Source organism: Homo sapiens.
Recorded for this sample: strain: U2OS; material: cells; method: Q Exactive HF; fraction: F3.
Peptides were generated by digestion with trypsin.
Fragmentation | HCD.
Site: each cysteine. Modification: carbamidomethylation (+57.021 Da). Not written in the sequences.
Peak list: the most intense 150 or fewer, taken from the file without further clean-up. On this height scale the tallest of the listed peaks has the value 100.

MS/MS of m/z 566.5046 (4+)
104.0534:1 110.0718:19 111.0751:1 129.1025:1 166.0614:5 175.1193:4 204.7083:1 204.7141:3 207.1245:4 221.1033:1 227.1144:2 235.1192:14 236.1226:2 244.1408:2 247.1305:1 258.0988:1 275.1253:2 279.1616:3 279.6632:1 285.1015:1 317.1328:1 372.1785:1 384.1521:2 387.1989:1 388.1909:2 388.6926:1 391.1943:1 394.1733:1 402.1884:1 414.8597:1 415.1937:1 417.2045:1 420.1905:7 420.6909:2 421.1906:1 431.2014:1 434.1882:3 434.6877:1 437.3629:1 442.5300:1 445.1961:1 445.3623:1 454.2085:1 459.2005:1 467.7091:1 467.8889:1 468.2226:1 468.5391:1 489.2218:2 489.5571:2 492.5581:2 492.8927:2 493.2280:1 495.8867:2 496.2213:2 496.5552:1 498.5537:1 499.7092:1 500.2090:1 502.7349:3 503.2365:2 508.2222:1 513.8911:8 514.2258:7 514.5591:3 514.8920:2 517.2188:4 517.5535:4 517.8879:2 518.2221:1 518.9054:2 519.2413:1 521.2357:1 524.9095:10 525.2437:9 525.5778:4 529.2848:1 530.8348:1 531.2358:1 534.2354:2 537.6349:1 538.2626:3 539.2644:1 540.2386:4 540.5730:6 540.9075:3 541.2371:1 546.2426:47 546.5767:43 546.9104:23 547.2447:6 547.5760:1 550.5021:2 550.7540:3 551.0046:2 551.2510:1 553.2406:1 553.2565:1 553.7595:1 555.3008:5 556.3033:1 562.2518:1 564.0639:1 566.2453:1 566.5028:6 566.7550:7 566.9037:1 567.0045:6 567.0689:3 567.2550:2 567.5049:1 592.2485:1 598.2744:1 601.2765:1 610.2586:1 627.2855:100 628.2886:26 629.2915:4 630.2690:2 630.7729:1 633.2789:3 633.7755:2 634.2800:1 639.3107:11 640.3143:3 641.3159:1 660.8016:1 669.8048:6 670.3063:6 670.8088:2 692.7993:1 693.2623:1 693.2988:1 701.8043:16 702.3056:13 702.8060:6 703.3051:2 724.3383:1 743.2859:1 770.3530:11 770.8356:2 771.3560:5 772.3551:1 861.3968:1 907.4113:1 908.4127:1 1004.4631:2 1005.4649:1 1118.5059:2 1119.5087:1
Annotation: 175.1193 (y1 +R); 391.1943 (y3 +SE); 538.2626 (y4 +F); 639.3107 (y5 +T); 770.3530 (y6 +M); 907.4113 (y7 +H); 454.2085 (y7(2+)); 1004.4631 (y8 +P); 502.7349 (y8(2+)); 1118.5059 (y9 +N); 633.2789 (y10(2+) +M[Oxidation]); 701.8043 (y11(2+) +H); 513.8911 (y12(3+) +H); 546.2426 (y13(3+) +P); 244.1408 (b2 +SR); 627.2855 (b7); 724.3383 (b8 +P); 861.3968 (b9 +H); 431.2014 (b9(2+)); 630.2690 (b12(2+) +HM[Oxidation]N); 498.5537 (b14(3+) +PH); 521.2357 (y4-NH3); 550.7540 (y9-H2O(2+)); 601.2765 (y10-CH4SO(2+)); 669.8048 (y11-CH4SO(2+)); 692.7993 (y11-H2O(2+)); 227.1144 (b2-NH3); 610.2586 (b7-NH3); 550.5021 (precursor-CH4SO(4+)); 562.2518 (precursor-NH3(4+)); 566.5028 (precursor(4+)); 207.1245 (internal-PH-CO); 235.1192 (internal-PH); 247.1305 (internal-HH-CO); 275.1253 (internal-HH); 285.1015 (internal-HM[Oxidation]); 372.1785 (internal-PHH); 104.0534 (immonium M); 110.0718 (immonium H); 111.0751 (immonium H 13C); 236.1226 (internal-PH 13C); 503.2365 (y8(2+) 13C); 514.2258 (y12(3+) 13C); 514.5591 (y12(3+) 13C2); 514.8920 (y12(3+) 13C3); 539.2644 (y4 13C); 546.5767 (y13(3+) 13C); 546.9104 (y13(3+) 13C2); 547.2447 (y13(3+) 13C3); 551.2510 (y9-H2O(2+) 13C); 566.7550 (precursor(4+) 13C); 567.0045 (precursor(4+) 13C2); 567.2550 (precursor(4+) 13C3); 628.2886 (b7 13C); 629.2915 (b7 13C2); 630.7729 (b12(2+) 13C); 633.7755 (y10(2+) 13C); 634.2800 (y10(2+) 13C2); 640.3143 (y5 13C); 641.3159 (y5 13C2); 670.3063 (y11-CH4SO(2+) 13C); 670.8088 (y11-CH4SO(2+) 13C2); 693.2988 (y11-H2O(2+) 13C); 702.3056 (y11(2+) 13C); 702.8060 (y11(2+) 13C2); 703.3051 (y11(2+) 13C3); 771.3560 (y6 13C); 772.3551 (y6 13C2); 908.4127 (y7 13C); 1005.4649 (y8 13C); 1119.5087 (y9 13C)
Peptide call: SRGPGGDPHHM[Oxidation]NPHMTFSER - near certain, 99%
Modified residues: oxidation on M11 | Chemical formula: C93H139N33O30S2 | Calculated monoisotopic mass: 2261.9807 Da | Intensity explained: 76% | Source protein: Transcription factor 20 (TCF20, Q9UGU0) | Position in protein: 1023-1042